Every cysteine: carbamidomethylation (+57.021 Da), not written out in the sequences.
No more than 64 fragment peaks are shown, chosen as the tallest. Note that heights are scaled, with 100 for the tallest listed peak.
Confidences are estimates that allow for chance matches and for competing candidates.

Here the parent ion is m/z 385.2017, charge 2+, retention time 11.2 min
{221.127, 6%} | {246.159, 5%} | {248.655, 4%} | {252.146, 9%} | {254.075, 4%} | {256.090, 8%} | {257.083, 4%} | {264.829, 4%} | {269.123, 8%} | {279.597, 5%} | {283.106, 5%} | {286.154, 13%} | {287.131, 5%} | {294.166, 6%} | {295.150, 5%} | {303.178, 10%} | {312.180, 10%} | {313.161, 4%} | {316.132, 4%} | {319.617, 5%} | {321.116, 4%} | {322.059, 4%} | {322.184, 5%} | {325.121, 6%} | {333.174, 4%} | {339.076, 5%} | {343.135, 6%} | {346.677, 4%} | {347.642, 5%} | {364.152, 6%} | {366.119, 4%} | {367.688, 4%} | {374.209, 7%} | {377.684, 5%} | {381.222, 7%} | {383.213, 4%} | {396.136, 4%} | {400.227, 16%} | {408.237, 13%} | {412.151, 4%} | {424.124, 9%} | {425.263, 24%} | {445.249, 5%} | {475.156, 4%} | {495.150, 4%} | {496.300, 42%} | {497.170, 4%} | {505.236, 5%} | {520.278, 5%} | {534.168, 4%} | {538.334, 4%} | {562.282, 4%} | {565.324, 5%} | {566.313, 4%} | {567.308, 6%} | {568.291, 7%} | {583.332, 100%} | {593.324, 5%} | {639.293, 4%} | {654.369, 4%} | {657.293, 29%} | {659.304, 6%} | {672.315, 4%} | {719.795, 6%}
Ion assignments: 248.655 y4(2+) | 256.090 b3-18 | 294.166 y2-18 | 295.150 y2-17 | 312.180 y2 | 408.237 y3-17 | 425.263 y3 | 496.300 y4 | 565.324 y5-18 | 566.313 y5-17 | 583.332 y5 | 654.369 y6
ID: DASAIHR - secure, 99%
Modifications: none; Monoisotopic mass: 768.3879 Da; Measured neutral mass: 768.389 Da; Order taken from the database: H6-R7

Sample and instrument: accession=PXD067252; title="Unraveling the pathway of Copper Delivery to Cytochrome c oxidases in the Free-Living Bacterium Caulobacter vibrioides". Organism: Caulobacter vibrioides NA1000. The sample: strain: NA1000; material: whole cells. Peptides were generated by digestion with trypsin. The mass spectrometer used for acquisition was timsTOF Pro.